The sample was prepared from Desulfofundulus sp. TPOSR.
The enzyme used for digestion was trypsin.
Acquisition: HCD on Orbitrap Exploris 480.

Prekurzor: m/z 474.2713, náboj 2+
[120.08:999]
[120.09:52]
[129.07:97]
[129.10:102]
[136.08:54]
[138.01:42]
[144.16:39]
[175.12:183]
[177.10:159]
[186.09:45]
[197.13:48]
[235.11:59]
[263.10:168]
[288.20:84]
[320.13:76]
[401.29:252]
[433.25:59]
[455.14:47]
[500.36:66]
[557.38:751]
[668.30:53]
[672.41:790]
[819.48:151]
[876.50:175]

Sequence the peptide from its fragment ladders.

The neutral mass of the precursor (m/z 474.2713, 2+) is 946.528 Da.

The y ions, taken from the C-terminus, build up from water plus a proton (19.018):
y1 175.12: +156.10 = R
y2 288.20: +113.08 = L/I
y3 401.29: +113.09 = L/I
y4 500.36: +99.07 = V
y5 557.38: +57.02 = G
y6 672.41: +115.03 = D
y7 819.48: +147.07 = F
y8 876.50: +57.02 = G
Remaining mass between the last y ion and MH+: 71.04 = A

Spectrum assigned to AGFDGVIIR (calc. 946.524 Da). Note that the steps do not separate L from I.

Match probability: 0.99
Assignments:
| m/z | ion |
|---|---|
| 120.08 | Imm-F |
| 129.07 | b2+ |
| 175.12 | y1+ |
| 235.11 | internal-FD-CO |
| 263.10 | internal-FD |
| 288.20 | y2+ |
| 320.13 | internal-GFD |
| 401.29 | y3+ |
| 500.36 | y4+ |
| 557.38 | y5+ |
| 672.41 | y6+ |
| 819.48 | y7+ |
| 876.50 | y8+ |